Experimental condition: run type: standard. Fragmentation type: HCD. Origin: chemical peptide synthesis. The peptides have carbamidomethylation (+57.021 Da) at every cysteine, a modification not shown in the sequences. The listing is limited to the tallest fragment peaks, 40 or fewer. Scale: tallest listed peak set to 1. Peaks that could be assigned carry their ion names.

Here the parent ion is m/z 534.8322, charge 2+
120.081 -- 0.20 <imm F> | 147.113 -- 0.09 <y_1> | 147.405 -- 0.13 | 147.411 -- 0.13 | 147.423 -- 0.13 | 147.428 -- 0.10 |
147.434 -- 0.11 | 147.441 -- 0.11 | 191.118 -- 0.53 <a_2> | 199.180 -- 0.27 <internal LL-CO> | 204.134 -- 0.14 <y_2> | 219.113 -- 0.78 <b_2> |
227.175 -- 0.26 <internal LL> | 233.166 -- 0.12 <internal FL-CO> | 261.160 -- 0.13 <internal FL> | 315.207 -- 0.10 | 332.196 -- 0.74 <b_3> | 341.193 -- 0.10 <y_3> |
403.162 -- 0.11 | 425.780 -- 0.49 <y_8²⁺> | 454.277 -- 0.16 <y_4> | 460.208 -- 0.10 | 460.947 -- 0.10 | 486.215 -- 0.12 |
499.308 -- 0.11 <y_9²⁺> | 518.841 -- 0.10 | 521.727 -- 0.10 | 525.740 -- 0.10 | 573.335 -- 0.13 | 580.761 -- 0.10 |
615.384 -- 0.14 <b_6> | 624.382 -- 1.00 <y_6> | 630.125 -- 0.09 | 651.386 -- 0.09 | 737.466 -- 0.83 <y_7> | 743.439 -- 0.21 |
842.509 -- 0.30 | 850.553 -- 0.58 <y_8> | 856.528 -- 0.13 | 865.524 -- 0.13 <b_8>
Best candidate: AFLLGLLHGK (very strong)
Formula: C52H85N13O11
Precursor error: +0.7 ppm
Matched intensity: 72%
Bond coverage: 8 of 9
Precursor neutral mass: 1067.650 Da